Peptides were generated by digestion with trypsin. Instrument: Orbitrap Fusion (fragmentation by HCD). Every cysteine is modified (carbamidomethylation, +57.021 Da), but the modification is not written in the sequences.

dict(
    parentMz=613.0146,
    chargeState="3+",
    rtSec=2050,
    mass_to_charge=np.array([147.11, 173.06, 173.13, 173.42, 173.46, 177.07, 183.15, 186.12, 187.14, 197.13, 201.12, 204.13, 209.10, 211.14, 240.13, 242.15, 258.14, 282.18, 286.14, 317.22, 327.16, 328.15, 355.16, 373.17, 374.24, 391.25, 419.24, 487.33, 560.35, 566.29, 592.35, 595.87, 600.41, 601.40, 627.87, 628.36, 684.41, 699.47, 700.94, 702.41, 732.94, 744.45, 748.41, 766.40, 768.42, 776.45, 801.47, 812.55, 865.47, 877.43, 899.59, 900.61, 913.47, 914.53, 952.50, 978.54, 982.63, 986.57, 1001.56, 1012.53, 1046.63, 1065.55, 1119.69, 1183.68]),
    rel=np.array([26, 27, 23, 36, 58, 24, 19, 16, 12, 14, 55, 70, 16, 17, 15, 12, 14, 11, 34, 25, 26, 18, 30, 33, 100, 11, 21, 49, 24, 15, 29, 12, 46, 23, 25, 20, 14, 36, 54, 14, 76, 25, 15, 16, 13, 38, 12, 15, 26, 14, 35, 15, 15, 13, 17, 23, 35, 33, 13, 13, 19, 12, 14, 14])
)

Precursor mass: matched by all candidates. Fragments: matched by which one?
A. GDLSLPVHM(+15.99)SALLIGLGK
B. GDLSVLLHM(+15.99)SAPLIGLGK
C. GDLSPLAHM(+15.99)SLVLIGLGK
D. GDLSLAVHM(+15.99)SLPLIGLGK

Candidate C, GDLSPLAHM(+15.99)SLVLIGLGK. Ion matches (b and y): 12 for A, 11 for B, 19 for C and 11 for D.

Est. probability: 0.99
Annotation:
y1	147.11
b2	173.06
int. LS-CO	173.13
int. PL-CO	183.15
y2-H2O	186.12
int. LS	201.12
y2	204.13
int. AH	209.10
int. PL	211.14
a3	258.14
int. PLA	282.18
b3	286.14
y3	317.22
b4-H2O	355.16
b4	373.17
y4	374.24
int. PLAH	419.24
y5	487.33
y11-CH4SO²⁺	560.35
y11²⁺	592.35
y12-CH4SO²⁺	595.87
y6	600.41
y12²⁺	627.87
y13²⁺	684.41
y7	699.47
y14-CH4SO²⁺	700.94
y14²⁺	732.94
y15-CH4SO²⁺	744.45
y15²⁺	776.45
y8	812.55
y9	899.59
y10-CH4SO	982.63
y10	1046.63
y11-CH4SO	1119.69
y11	1183.68